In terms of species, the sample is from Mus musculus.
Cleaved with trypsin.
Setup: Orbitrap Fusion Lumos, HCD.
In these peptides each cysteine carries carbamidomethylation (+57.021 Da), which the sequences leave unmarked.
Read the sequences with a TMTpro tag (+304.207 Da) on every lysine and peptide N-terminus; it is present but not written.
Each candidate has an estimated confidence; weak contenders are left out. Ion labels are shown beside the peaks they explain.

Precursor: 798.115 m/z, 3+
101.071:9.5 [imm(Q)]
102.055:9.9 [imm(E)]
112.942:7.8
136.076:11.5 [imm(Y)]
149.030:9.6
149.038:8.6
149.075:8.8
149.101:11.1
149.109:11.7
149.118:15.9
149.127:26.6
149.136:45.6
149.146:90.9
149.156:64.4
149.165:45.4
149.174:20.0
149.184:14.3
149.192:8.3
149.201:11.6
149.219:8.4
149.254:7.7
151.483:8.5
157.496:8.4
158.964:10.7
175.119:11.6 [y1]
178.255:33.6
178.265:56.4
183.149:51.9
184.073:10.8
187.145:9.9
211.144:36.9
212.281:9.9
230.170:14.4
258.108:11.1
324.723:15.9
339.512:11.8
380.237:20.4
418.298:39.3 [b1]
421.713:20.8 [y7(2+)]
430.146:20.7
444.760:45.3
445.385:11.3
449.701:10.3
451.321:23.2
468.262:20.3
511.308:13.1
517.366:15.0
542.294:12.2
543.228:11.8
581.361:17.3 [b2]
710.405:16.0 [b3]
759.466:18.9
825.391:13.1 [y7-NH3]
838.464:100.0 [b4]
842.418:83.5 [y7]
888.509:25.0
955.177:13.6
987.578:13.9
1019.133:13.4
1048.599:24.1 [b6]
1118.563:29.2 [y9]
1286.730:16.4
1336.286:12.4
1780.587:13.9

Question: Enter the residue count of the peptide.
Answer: A total of 17 residues.

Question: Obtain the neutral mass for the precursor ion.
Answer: By the relation M = (m/z − 1.00728) × 3, M is 2391.323 Da.

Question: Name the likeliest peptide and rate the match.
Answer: LYEQPILIYIPPCAELR
Match confidence: 99%
Not ruled out: none

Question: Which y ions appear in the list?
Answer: y1, y7 and y9.

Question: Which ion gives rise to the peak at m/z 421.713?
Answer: m/z 421.713 is labelled y7(2+), which refers to the last 7 residues (PPCAELR), charge 2+.